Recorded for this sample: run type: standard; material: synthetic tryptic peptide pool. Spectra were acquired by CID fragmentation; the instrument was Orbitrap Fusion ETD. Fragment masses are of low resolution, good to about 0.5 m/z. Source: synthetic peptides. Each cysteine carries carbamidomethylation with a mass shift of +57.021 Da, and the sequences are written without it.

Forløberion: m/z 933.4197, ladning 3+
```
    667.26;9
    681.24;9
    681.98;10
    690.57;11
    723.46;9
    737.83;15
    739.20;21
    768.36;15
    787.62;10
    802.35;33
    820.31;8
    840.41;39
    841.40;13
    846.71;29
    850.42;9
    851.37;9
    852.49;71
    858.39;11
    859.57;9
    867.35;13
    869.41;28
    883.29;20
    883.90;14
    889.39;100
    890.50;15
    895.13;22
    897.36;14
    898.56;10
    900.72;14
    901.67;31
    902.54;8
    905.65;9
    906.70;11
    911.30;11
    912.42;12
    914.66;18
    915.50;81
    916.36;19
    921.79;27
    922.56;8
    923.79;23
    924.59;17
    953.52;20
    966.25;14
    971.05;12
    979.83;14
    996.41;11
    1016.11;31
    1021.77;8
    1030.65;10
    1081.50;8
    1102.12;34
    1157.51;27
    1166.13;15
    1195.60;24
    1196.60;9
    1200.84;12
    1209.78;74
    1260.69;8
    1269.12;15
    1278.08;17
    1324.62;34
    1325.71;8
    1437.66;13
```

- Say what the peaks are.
  y7 840.41; y8 +L 953.52; y9 +Q 1081.50; y10 +N 1195.60; y11 +E 1324.62; y12 +I 1437.66; y15++ +NNH 901.67; y17++ +VE 1016.11; y19++ +GD 1102.12; y20++ +Q 1166.13; y21++ +S 1209.78; y22++ +H 1278.08; y22+++ 852.49; b7 768.36; b8 +V 867.35; b9 +E 996.41; b12++ +NNH 681.24; b13++ +I 737.83; b14++ +E 802.35; b18++ 1030.65; b17-H2O++ 971.05; b15-H2O++ or b8-NH3 850.42; b22++ or y22-H2O++ 1269.12; y7 isotope 841.40; y10 isotope 1196.60; y11 isotope 1325.71

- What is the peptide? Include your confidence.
  #1 DQHSQGDVENNHIENQLTSNFESR [0.99]

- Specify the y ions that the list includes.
  y7, y8, y9, y10, y11, y12, y15, y17, y19, y20, y21 and y22.

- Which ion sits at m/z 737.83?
  m/z 737.83 represents b13++, namely the first 13 residues (DQHSQGDVENNHI), charge 2+.